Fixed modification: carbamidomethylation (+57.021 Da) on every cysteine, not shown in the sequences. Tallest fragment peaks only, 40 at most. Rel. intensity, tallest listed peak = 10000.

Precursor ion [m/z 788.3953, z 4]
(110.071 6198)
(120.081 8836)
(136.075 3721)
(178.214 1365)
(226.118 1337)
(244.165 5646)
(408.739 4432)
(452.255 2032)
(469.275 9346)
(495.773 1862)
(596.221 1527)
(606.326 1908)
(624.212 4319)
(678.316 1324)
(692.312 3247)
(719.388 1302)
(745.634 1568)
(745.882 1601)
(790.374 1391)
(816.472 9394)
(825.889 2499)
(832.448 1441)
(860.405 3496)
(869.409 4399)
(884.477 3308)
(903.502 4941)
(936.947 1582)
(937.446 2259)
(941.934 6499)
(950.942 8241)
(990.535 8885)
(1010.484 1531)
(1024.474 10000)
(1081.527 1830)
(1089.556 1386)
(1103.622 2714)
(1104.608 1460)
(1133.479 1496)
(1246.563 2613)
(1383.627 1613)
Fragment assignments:
imm H 110.07
imm F 120.08
imm Y 136.08
internal PQ 226.12
y2 244.17
y7++ 408.74
y8++ 452.26
y4 469.28
y9++ 495.77
a6 596.22
b6 624.21
b14++ 692.31
b16++ 790.37
y7 816.47
b17++ 825.89
b18-H2O++ 860.41
b18++ 869.41
y16++ 884.48
y8 903.50
b19-H2O++ 941.93
b19++ 950.94
y9 990.54
b20++ 1024.47
y10 1103.62
y10 iso1 1104.61
b12 1133.48
b13 1246.56
b14 1383.63
Likeliest peptide: GDGPCHPAAGVNIHPVASYFLSSPLHPQPK
Confidence: 0.99
Modifications: only the fixed ones
Molecular formula: C142H212N40O40S
Precursor error: +0.5 ppm
Matched intensity: 87%
Backbone bonds with an ion: 14 of 29
Measured neutral mass: 3149.552 Da
Order taken from the database: G1-H6, P7-N12, P15-V16, P24-H26, P27-Q28, P29-K30

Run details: Experimental condition: run type: standard; material: synthetic tryptic peptide pool. The measurements used Orbitrap Fusion ETD as the mass spectrometer and HCD for fragmentation. Source: synthetic peptides.